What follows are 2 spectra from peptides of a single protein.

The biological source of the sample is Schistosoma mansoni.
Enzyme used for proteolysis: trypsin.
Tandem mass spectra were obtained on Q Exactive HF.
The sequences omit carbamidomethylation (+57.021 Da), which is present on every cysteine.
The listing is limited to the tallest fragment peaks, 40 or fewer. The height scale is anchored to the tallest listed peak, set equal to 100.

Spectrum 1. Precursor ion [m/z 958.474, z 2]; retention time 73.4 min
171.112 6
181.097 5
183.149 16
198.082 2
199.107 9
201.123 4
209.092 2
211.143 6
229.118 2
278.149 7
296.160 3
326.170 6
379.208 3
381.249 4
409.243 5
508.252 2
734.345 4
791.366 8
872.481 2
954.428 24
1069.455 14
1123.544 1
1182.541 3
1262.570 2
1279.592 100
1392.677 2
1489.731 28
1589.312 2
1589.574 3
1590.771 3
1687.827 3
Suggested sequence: DIPTPIPIDYGPEEGFR, probability 99%
Marked peaks: y_11 1279.592, y_13 1489.731, y_8 954.428, internal-IP-CO 183.149, y_9 1069.455, internal-PT 199.107, y_7 791.366, internal-PTP-H2O 278.149, internal-PT-CO 171.112, b_3 326.170, internal-IP 211.143, internal-IPTP 409.243, internal-PT-H2O 181.097, a_2 201.123, y_6 734.345, y_10 1182.541, y_14 1590.771, y_15 1687.827, y_3 379.208, internal-PTP 296.160, y_4 508.252, y_11-NH3 1262.570, b_2 229.118, y_12 1392.677

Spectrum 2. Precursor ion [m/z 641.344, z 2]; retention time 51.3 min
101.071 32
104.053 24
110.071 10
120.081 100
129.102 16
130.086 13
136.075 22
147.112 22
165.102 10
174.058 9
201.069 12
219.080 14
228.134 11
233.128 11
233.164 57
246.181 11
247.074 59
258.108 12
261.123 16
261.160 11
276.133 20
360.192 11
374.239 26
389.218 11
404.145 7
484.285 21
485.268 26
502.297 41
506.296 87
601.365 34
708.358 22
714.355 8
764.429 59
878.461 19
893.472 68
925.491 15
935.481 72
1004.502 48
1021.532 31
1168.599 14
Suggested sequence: IFQEYVQNLK, probability 99%
Marked peaks: Imm-F 120.081, y_7 893.472, y_6 764.429, a_2 233.164, y_4 502.297, y_5 601.365, Imm-Q 101.071, y_8 1021.532, y_3 374.239, y_4-NH3 485.268, Imm-Y 136.075, y_1 147.112, y_4-H2O 484.285, internal-FQ 276.133, y_1-H2O 129.102, y_9 1168.599, y_1-NH3 130.086, internal-QE 258.108, b_2 261.160, b_3 389.218, internal-VQ 228.134
Further peaks fit a co-eluting peptide: MDVGGLSDPYVK/2 at m/z 640.81, with y_2 246.181, b_2 247.074, y_4 506.296, y_6 708.358, y_8 878.461, y_9 935.481

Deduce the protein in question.
Glucosidase 2 subunit beta (A0A3Q0KLU8).

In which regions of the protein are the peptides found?
IFQEYVQNLK (144-153), DIPTPIPIDYGPEEGFR (308-324).

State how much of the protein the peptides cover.
6% (27 of 450 residues).